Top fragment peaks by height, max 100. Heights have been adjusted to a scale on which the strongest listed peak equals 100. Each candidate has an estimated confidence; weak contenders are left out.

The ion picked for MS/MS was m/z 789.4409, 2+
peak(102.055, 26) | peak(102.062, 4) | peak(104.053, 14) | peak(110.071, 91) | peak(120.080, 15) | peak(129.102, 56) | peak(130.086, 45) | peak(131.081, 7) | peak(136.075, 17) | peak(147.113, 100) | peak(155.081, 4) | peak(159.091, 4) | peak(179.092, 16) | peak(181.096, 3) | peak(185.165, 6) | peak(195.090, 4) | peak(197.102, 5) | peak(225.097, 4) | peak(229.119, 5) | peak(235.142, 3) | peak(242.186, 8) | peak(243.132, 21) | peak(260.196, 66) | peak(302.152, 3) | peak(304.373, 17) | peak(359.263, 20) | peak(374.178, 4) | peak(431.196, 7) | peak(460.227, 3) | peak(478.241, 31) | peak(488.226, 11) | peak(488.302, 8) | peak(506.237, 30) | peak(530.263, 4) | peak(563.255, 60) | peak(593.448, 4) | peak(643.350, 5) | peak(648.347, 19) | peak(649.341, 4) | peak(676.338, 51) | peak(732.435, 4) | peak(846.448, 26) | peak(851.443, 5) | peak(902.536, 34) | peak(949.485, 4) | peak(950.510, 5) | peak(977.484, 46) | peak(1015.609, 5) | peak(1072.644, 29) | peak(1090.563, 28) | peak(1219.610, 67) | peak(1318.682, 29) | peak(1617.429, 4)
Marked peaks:
102.06: imm(E)
104.05: imm(M)
110.07: imm(H)
129.10: y1-18
130.09: y1-17
147.11: y1
197.10: int. SH-28
225.10: int. SH
229.12: int. EV
242.19: y2-18
243.13: int. LE
260.20: y2
302.15: int. IGM
359.26: y3
431.20: int. GMLE
478.24: a5
488.23: b5-18
488.30: y4
506.24: b5
563.26: b6
648.35: a7
676.34: b7
732.44: y6
846.45: b9
902.54: y8
949.49: a10
977.48: b10
1015.61: y9
1072.64: y10
1090.56: b11
1219.61: b12
1318.68: b13
Rank 1: (pyro)-QVASHGIIGMLEVIK [99%]
Modified residues: cyclisation to pyroglutamate on the N-terminus
Intensity explained: 87%
Backbone bonds with an ion: 9 of 14
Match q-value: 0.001
Observed mass: 1576.867 Da
Stretches of unproven order: Q1-H5, I8-G9

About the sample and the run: Sample from Prorocentrum donghaiense. Metaproteomic comparison of field-collected cells of the bloom-forming marine dinoflagellate Prorocentrum donghaiense at non-bloom, mid-bloom and late-bloom stages, asking how high biomass growth is sustained under low CO2 and inorganic nutrients. The deposited runs appear to be high-pH fractions of peptide samples. Experimental condition: material: cells (field phytoplankton); setting: coastal sea, dinoflagellate bloom area; extract: tryptic peptides, high-pH reversed-phase fraction. Digest: trypsin. Fragmentation: HCD; instrument: Q Exactive HF.